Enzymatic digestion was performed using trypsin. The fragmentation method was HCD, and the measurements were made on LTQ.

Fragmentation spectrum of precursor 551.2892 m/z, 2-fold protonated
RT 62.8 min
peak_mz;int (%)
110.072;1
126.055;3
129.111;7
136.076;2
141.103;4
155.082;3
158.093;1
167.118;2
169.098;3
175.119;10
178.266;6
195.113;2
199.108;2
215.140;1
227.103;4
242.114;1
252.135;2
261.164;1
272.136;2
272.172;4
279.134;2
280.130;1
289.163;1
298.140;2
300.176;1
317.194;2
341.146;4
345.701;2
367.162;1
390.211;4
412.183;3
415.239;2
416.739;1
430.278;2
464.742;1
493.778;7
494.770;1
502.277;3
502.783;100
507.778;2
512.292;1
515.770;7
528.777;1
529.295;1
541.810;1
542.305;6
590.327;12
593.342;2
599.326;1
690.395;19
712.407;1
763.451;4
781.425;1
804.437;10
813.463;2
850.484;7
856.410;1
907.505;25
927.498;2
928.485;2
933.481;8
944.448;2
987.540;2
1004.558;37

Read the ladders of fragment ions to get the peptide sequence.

In neutral form, the 2+ precursor at m/z 551.2892 has a mass of 1100.564 Da.

y fragments, read from the C-terminus, starting with one water and one proton (19.018):
y1 175.119: +156.101 = R
y3 317.194: +142.075 = a gap consistent with A + A
y4 430.278: +113.084 = L/I
y5 593.342: +163.064 = Y
y6 690.395: +97.053 = P
y7 804.437: +114.042 = N
y8 933.481: +129.044 = E
What remains between the final y ion and the whole peptide (MH+)? 168.09 = a gap (could be A + P, in either order)

Reading the b ions from the N-terminus, with a proton (1.007) as the start:
b2 169.098: +168.091 = a gap (could be A + P, in either order)
b3 298.140: +129.042 = E
b4 412.183: +114.043 = N

Combined: [168.091 Da]ENPYL[142.075 Da]R. These steps give only the mass of each gap. Any L could be I.

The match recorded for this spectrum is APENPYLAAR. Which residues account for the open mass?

168.091 = AP (calculated 168.090)
142.075 = AA (calculated 142.074)
Peptide mass: 1100.561 Da (calculated).

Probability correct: 99%
Peak assignments: 136.076: immonium Y; 141.103: a2; 158.093: y1-NH3; 169.098: b2; 175.119: y1; 280.130: b3-H2O; 298.140: b3; 317.194: y3; 341.146: int PEN; 345.701: y6++; 412.183: b4; 430.278: y4; 515.770: y9++; 593.342: y5; 690.395: y6; 804.437: y7; 933.481: y8